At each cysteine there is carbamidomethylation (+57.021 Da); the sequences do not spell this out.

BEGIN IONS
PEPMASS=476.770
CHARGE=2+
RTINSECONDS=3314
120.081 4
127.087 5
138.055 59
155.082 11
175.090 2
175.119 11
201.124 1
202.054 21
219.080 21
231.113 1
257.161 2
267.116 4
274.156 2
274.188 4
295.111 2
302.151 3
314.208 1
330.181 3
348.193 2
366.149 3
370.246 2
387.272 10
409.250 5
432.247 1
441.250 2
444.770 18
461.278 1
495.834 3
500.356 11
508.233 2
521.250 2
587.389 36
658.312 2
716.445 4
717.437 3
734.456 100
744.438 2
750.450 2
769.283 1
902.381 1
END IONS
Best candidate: AM[Oxidation]FSLLVR - high, 99%
Mods: oxidation on M2
Chemical formula: C43H73N11O11S
Cleavages seen: 7 of 7
Organism: Homo sapiens
Neutral mass: 951.525 Da
Order not fixed by the main ion series: none
Interpreted peaks:
immonium F 120.081
b2-CH4SO 155.082
y1 175.119
int SL 201.124
b2 219.080
y2-NH3 257.161
int M[Oxidation]F-CO 267.116
y2 274.188
int M[Oxidation]F 295.111
b3-CH4SO 302.151
int SLL 314.208
int FSL-H2O 330.181
int FSL 348.193
b3 366.149
y3-NH3 370.246
y3 387.272
y7-CH4SO++ 409.250
y7-H2O++ 432.247
y7++ 441.250
precursor-CH4SO++ 444.770
int FSLL 461.278
y4 500.356
y5 587.389
y6-H2O 716.445
y6-NH3 717.437
y6 734.456

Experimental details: The biological material was derived from Homo sapiens. MS/MS fragmentation: HCD.